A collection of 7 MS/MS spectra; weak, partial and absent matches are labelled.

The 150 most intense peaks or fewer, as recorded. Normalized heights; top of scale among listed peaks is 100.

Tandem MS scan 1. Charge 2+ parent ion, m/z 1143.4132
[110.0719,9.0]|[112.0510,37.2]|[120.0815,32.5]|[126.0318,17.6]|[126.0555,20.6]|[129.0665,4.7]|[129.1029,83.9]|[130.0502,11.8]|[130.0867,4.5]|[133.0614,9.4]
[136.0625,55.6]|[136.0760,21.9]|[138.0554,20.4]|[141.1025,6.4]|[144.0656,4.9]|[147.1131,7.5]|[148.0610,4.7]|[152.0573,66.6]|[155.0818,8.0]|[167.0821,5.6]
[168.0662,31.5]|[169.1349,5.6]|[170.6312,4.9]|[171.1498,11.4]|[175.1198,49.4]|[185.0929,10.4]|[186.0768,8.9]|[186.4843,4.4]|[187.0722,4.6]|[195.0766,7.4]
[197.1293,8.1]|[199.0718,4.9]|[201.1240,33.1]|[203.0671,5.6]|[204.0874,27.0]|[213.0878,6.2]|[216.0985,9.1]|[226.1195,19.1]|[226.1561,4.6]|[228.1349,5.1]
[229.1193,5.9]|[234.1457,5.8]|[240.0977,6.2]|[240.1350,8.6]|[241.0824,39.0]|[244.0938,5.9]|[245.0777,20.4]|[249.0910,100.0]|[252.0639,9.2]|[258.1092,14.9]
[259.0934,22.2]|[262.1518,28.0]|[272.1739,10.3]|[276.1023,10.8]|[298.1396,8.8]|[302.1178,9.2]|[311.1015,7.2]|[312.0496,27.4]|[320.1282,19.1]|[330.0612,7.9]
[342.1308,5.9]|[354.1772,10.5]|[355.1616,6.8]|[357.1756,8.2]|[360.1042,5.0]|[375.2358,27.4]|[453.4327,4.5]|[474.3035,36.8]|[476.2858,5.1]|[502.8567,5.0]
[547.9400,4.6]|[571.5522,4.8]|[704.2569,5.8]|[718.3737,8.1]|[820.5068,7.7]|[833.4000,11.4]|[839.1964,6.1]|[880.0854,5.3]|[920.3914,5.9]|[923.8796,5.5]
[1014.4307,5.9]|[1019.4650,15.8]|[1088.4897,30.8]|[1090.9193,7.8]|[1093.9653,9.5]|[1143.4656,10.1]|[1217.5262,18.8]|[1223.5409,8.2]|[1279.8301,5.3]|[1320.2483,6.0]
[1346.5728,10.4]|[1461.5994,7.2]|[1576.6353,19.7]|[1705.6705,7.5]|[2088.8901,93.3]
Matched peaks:
y(1)+ +R 175.1198
y(2)+ +S 262.1518
y(3)+ +L 375.2358
y(4)+ +V 474.3035
y(6)+ +ED 718.3737
y(7)+ +D 833.4000
y(9)+ +GE 1019.4650
b(2)+ +M(+15.99)T 249.0910
b(3)+ +A 320.1282
y(10)-H3PO4+ 1088.4897
y(11)-H3PO4+ 1217.5262
y(12)-H3PO4+ 1346.5728
y(13)-H3PO4+ 1461.5994
y(14)-H3PO4+ 1576.6353
y(15)-H3PO4+ 1705.6705
b(2)-CH4SO+ 185.0929
b(3)-H2O+ 302.1178
int(EDD) 360.1042
Imm-Y 136.0760
Peptide matches:
  M(+15.99)TAYEDDEES(+79.97)GEDEDVLSR: 0.99
Formula: C87H133N22O46PS
Monoisotopic mass: 2284.8203 Da

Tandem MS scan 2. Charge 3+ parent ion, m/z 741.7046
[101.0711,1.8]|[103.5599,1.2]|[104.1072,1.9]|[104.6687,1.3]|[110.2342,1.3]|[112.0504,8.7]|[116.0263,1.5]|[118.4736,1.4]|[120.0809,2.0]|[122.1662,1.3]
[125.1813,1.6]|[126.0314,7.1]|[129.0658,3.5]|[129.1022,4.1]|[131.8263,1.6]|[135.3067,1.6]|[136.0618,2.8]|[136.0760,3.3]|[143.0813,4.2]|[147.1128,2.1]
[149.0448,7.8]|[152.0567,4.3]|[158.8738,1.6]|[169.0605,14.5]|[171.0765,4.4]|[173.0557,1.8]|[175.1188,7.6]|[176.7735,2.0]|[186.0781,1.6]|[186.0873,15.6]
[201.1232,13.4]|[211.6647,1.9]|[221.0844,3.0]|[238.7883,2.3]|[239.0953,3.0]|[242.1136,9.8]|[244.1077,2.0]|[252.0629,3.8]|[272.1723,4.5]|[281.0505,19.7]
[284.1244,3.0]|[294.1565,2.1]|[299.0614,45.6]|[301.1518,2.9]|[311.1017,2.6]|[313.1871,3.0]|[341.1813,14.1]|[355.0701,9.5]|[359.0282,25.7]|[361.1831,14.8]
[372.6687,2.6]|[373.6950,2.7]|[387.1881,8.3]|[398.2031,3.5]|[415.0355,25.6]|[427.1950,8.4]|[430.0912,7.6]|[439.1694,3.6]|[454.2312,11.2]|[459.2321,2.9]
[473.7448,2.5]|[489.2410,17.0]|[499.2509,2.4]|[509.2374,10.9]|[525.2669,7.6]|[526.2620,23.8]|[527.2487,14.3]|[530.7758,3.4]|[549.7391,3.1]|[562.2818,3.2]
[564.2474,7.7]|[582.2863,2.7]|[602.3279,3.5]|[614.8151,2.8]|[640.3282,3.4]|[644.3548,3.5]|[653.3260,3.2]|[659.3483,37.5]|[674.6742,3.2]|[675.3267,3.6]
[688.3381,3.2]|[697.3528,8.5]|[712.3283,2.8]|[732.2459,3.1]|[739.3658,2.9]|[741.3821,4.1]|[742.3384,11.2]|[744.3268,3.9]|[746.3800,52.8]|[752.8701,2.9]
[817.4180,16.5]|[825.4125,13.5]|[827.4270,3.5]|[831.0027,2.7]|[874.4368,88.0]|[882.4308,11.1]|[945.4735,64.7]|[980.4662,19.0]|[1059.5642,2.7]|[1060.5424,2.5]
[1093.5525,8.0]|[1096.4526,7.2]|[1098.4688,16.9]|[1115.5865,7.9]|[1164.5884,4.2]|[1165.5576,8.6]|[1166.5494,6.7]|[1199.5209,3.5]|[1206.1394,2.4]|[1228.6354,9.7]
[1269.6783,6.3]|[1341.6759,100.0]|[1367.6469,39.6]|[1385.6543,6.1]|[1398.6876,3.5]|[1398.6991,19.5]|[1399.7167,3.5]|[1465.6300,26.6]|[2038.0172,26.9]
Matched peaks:
y(1)+ +R 175.1188
y(3)+ +GE 361.1831
y(4)+ +Q 489.2410
y(5)+ +L 602.3279
y(6)+ +G 659.3483
y(7)+ +S 746.3800
y(7)++ 373.6950
y(8)+ +A 817.4180
y(9)+ +G 874.4368
y(10)+ +A 945.4735
y(12)+ +GL 1115.5865
y(13)+ +P(+15.99) 1228.6354
y(13)++ 614.8151
y(14)+ +P(+15.99) 1341.6759
y(15)+ +G 1398.6991
y(22)+ 2038.0172
b(2)+ +GQ 186.0873
b(5)+ +P(+15.99)GA 427.1950
b(6)+ +V 526.2620
b(8)+ +GE 712.3283
b(9)+ +I 825.4125
b(10)+ +G 882.4308
b(13)+ +P(+15.99)P(+15.99)G 1165.5576
b(2)-NH3+ 169.0605
b(6)-NH3+ 509.2374
int(GA) 129.0658
int(P(+15.99)G-CO) 143.0813
int(P(+15.99)G) 171.0765
int(QP(+15.99)) 242.1136
int(GP(+15.99)P(+15.99)) 284.1244
int(LAGA) 313.1871
int(P(+15.99)GAV) 341.1813
int(P(+15.99)GAVG) 398.2031
int(P(+15.99)P(+15.99)GLAG) 525.2669
int(P(+15.99)GAVGE) 527.2487
Imm-Q 101.0711
Peptide matches:
  GQP(+15.99)GAVGEIGP(+15.99)P(+15.99)GLAGASGLQGER: 0.70
  other: 0.30

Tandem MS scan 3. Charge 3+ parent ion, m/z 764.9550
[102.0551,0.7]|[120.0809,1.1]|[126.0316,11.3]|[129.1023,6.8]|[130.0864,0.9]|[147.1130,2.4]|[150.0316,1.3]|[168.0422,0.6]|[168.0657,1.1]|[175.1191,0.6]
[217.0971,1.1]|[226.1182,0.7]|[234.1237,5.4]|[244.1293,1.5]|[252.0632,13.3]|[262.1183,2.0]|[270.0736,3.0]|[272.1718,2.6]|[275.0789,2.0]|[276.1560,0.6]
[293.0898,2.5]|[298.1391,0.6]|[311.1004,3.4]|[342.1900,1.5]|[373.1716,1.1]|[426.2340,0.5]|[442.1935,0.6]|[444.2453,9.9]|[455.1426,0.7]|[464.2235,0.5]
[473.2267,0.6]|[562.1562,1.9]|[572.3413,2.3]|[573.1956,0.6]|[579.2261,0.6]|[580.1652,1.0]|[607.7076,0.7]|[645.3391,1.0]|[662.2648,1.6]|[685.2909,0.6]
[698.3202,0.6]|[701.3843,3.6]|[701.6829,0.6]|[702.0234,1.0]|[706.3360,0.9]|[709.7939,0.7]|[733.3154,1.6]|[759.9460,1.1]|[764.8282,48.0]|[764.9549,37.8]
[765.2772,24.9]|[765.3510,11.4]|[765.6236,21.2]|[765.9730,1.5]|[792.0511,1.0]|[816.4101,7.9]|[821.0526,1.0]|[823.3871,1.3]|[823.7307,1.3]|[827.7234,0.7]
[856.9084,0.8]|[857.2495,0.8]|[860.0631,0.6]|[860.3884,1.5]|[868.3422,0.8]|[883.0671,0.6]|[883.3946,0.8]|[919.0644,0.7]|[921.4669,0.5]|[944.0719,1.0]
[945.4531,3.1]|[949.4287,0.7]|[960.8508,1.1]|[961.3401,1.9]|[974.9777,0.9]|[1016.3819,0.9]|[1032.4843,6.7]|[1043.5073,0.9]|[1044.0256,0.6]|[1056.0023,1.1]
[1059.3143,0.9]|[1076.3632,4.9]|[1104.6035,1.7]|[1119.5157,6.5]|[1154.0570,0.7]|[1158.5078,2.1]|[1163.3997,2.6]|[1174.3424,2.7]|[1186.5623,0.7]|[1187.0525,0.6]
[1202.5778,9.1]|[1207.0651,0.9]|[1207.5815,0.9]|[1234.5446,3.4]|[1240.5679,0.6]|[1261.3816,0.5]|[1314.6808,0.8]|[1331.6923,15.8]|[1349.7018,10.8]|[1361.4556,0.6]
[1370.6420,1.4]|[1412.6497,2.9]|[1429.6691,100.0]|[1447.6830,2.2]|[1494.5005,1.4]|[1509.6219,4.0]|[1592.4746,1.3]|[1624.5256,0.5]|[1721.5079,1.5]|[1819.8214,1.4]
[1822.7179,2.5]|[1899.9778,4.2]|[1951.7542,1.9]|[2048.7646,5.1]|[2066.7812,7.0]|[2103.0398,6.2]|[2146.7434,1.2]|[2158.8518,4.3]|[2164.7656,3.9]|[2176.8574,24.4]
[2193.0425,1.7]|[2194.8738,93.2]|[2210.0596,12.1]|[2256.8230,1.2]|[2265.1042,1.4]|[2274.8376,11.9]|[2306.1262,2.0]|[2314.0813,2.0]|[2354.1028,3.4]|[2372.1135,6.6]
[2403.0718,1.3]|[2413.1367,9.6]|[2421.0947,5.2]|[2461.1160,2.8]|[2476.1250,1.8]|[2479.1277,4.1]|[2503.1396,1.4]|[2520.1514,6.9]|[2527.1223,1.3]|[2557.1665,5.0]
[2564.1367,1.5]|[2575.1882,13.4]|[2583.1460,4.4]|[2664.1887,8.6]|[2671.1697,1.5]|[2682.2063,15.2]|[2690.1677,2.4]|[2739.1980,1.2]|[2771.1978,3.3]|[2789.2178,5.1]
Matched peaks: none made
Peptide matches: unassigned

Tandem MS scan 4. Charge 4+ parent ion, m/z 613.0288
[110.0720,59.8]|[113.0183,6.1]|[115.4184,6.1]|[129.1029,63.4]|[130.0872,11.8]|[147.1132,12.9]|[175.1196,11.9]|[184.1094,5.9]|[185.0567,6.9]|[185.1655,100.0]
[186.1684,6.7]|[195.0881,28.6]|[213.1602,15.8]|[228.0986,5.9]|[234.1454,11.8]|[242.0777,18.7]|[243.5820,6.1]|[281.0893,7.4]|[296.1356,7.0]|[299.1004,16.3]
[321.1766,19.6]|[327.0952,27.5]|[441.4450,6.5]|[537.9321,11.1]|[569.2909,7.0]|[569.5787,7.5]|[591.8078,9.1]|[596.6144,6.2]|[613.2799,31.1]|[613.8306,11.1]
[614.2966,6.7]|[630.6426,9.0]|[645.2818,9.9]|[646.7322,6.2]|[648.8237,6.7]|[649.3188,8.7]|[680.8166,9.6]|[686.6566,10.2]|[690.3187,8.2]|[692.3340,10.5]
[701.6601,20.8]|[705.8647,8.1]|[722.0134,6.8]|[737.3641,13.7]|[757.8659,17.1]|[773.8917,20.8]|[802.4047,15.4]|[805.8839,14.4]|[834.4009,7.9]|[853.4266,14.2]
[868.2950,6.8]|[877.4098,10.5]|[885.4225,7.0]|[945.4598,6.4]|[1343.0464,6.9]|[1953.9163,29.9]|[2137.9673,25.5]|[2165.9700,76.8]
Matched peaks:
y(1)+ +K 147.1132
y(2)+ +S 234.1454
y(3)+ +S 321.1766
y(8)+ 945.4598
y(12)++ 680.8166
y(13)++ +I 737.3641
y(14)++ +H 805.8839
y(15)++ +G 834.4009
y(19)+ 1953.9163
y(20)+++ +D 690.3187
b(2)+ +VL 213.1602
y(1)-H2O+ 129.1029
y(1)-NH3+ 130.0872
y(12)-CH4SO++ 648.8237
y(14)-CH4SO++ 773.8917
y(15)-CH4SO++ 802.4047
y(21)-H3PO4+ 2137.9673
b(10)-H3PO4+ 877.4098
a(2)+ 185.1655
int(GH) 195.0881
int(LS(+79.97)) 281.0893
int(TGH) 296.1356
Imm-H 110.0720
a(2)+ M+1 186.1684
Peptide matches:
  VLS(+79.97)DGGATGHIDNSVSRPM(+15.99)HSSK via the M+1 peak: 0.70
  VLS(+79.97)DGGATGHIDNSVSRP(+15.99)MHSSK via the M+1 peak: 0.20
  VLSDGGAT(+79.97)GHIDNSVSRPM(+15.99)HSSK via the M+1 peak: 0.10
Same sequence; the site is what is uncertain.

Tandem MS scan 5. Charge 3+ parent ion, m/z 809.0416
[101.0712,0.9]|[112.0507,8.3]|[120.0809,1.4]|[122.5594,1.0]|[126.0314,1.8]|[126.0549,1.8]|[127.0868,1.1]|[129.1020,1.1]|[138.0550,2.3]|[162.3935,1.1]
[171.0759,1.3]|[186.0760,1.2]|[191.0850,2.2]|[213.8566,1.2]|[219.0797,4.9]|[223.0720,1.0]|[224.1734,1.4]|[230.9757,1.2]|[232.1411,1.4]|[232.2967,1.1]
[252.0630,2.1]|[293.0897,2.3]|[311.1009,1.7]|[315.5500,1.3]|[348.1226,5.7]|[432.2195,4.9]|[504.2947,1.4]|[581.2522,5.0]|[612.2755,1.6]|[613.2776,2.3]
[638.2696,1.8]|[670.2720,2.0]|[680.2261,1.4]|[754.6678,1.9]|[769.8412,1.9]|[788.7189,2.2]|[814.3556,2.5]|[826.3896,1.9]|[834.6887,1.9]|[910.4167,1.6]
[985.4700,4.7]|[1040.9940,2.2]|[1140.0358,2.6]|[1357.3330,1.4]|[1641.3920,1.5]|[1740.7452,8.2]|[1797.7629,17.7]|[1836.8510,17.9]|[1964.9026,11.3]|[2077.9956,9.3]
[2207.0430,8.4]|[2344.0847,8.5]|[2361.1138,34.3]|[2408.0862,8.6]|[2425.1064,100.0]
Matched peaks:
y(13)++ 769.8412
y(14)++ +L 826.3896
y(16)+ +GQ 1836.8510
y(17)+ +Q 1964.9026
y(18)+ +L 2077.9956
y(19)+ +E 2207.0430
b(2)+ +M(+15.99)A 219.0797
b(3)+ +E 348.1226
y(1)-H2O+ 129.1020
y(16)-NH3++ 910.4167
a(2)+ 191.0850
p+ 2425.1064
Imm-Q 101.0712
Peptide matches:
  M(+15.99)AELQGQLGNQDVSQIQQQQK + a calcium ion in place of two protons (+37.947 Da) (site open): 0.40
  other: 0.60

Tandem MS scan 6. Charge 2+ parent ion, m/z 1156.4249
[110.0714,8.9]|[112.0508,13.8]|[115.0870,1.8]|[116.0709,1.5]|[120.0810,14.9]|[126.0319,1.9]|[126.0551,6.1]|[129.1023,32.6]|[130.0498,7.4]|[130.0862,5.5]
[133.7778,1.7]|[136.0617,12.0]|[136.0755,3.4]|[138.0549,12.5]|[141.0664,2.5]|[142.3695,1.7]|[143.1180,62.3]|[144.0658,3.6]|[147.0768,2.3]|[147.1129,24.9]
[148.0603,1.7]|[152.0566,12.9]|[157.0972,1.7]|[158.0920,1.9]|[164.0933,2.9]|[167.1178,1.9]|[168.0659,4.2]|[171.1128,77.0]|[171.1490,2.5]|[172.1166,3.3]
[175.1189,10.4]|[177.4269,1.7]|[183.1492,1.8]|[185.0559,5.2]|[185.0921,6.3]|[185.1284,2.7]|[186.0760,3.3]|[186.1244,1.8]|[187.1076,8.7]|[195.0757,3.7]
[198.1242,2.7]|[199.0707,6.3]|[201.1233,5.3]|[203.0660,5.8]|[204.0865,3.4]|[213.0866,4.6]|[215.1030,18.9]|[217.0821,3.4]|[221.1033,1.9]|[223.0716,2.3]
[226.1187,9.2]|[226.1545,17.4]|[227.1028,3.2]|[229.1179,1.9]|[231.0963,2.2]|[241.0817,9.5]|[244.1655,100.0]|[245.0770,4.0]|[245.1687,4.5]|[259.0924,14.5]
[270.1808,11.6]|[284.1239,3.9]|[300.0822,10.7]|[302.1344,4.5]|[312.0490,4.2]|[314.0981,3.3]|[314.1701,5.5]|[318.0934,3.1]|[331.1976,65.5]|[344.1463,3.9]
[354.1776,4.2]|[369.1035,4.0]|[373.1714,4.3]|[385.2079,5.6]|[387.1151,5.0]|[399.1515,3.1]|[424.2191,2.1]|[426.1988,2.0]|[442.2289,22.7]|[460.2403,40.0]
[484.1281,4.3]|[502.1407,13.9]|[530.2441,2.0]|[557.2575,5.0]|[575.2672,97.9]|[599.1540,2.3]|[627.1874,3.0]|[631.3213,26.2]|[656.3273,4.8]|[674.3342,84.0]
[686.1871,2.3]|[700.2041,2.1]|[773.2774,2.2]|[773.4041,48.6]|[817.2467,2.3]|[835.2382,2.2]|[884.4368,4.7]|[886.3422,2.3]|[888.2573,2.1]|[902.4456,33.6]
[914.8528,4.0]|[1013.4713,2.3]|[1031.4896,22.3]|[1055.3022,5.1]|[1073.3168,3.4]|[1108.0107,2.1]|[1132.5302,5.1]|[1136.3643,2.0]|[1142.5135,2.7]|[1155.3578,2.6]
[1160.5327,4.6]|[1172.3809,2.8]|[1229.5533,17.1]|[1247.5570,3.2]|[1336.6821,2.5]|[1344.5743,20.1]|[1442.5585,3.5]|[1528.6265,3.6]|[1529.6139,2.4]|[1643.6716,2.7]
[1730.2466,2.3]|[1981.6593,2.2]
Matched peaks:
y(1)+ +K 147.1129
y(2)+ +P 244.1655
y(3)+ +S 331.1976
y(4)+ +E 460.2403
y(5)+ +D 575.2672
y(6)+ +V 674.3342
y(7)+ +V 773.4041
y(8)+ +E 902.4456
y(9)+ +E 1031.4896
y(10)+ +E 1160.5327
y(12)+ +DS(+79.97) 1442.5585
b(2)+ +AV 171.1128
b(3)+ +V 270.1808
b(4)+ +D 385.2079
y(1)-H2O+ 129.1023
y(1)-NH3+ 130.0862
y(2)-H2O+ 226.1545
y(3)-NH3+ 314.1701
y(4)-H2O+ 442.2289
y(5)-H2O+ 557.2575
y(6)-H2O+ 656.3273
y(8)-H2O+ 884.4368
y(9)-H2O+ 1013.4713
y(10)-H2O+ 1142.5135
y(11)-H3PO4+ 1229.5533
y(12)-H3PO4+ 1344.5743
b(9)-H3PO4+ 886.3422
a(2)+ 143.1180
int(SP-CO) 157.0972
int(DS-H2O) 185.0559
int(SP) 185.0921
int(VD-CO) 187.1076
int(ES-H2O) 199.0707
int(EV-CO) 201.1233
int(DS) 203.0660
int(VD) 215.1030
int(ES) 217.0821
int(EV) 229.1179
int(EE-CO) 231.0963
int(EE-H2O) 241.0817
int(DE) 245.0770
int(EE) 259.0924
int(DSD-H2O) 300.0822
int(DSD) 318.0934
int(VDE) 344.1463
b(2)+ M+1 172.1166
y(2)+ M+1 245.1687
Peptide matches:
  AVVDS(+79.97)DSDDS(+79.97)EEEVVDESPK via the M+1 peak: 0.70
  AVVDSDS(+79.97)DDS(+79.97)EEEVVDESPK via the M+1 peak: 0.25
Same sequence; the site is what is uncertain.

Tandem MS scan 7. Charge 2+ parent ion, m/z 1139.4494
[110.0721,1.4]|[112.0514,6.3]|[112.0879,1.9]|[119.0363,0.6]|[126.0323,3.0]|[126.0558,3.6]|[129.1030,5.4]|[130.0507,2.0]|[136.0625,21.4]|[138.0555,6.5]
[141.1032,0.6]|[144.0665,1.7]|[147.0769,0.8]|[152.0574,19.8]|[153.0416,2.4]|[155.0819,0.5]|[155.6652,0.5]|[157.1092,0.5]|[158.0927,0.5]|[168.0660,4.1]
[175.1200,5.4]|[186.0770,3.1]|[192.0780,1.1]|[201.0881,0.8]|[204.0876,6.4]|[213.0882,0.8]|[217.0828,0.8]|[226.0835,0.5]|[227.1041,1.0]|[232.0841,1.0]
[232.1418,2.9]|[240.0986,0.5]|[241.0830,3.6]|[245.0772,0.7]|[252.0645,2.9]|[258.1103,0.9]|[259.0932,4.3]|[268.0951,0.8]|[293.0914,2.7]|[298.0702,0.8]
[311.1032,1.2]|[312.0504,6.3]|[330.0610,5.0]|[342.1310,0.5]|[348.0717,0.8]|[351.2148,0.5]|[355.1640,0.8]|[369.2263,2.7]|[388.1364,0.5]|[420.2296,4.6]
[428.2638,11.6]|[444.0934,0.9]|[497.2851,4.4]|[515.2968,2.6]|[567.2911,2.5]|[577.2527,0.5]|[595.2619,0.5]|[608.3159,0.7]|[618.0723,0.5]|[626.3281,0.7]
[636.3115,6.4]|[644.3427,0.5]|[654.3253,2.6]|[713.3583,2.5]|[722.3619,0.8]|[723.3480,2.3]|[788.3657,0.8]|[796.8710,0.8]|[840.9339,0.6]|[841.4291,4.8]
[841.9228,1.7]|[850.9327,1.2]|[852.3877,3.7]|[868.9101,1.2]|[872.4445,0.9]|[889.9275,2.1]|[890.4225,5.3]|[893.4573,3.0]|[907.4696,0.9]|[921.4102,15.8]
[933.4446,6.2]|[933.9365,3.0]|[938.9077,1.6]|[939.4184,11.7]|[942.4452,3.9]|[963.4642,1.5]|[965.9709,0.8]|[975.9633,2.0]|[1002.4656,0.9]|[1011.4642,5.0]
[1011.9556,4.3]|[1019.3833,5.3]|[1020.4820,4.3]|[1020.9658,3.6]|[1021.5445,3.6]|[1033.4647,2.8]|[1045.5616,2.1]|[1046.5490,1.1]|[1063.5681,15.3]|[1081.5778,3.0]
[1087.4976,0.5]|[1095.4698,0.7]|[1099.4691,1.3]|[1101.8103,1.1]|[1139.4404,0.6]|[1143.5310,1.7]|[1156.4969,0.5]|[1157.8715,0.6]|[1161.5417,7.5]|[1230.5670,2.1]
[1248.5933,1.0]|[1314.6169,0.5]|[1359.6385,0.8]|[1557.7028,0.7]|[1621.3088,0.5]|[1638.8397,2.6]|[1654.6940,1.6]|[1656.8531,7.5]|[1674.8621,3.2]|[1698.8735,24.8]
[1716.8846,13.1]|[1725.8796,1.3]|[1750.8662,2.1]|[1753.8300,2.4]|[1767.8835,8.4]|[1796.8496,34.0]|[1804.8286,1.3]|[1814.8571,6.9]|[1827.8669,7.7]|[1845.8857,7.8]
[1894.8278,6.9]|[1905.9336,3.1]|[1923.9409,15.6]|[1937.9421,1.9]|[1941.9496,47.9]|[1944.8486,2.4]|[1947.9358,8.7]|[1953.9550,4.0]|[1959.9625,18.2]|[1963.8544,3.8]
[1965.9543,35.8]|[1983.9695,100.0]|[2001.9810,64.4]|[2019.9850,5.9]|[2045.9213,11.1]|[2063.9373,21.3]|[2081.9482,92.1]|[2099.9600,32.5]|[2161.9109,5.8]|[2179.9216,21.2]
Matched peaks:
y(1)+ +R 175.1200
y(2)+ +G 232.1418
y(4)+ +PV 428.2638
y(5)+ +S 515.2968
y(6)+ +E 644.3427
y(10)+ 1161.5417
y(16)+ 1894.8278
y(1)-H2O+ 157.1092
y(1)-NH3+ 158.0927
y(5)-H2O+ 497.2851
y(6)-H2O+ 626.3281
y(7)-H3PO4+ 713.3583
y(10)-H3PO4+ 1063.5681
y(10)-H2O+ 1143.5310
y(11)-H3PO4+ 1230.5670
y(16)-H3PO4+ 1796.8496
y(16)-H2O++ 938.9077
y(17)-H2O+ 1963.8544
y(17)-H3PO4++ 942.4452
b(6)-H3PO4+ 636.3115
b(7)-H3PO4+ 723.3480
b(8)-H3PO4+ 852.3877
b(9)-H3PO4+ 1019.3833
Imm-R-NH3 112.0879
Peptide matches:
  S(+79.97)ESPPRSES(+79.97)PPRS(+79.97)ESPVGR: 0.35
  S(+79.97)ESPPRSES(+79.97)PPRSES(+79.97)PVGR: 0.30
  SESPPRS(+79.97)ES(+79.97)PPRS(+79.97)ESPVGR: 0.05
  SES(+79.97)PPRSES(+79.97)PPRS(+79.97)ESPVGR: 0.05
  other: 0.25
Same sequence; the site is what is uncertain.

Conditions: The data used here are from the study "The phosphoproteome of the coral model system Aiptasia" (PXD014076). The origin of the sample is Exaiptasia diaphana. Phosphoproteomics of the sea anemone Aiptasia comparing aposymbiotic (symbiont-free) and symbiotic anemones. The digesting enzyme was trypsin. Charge deconvolution was applied to those fragments whose charge was readable.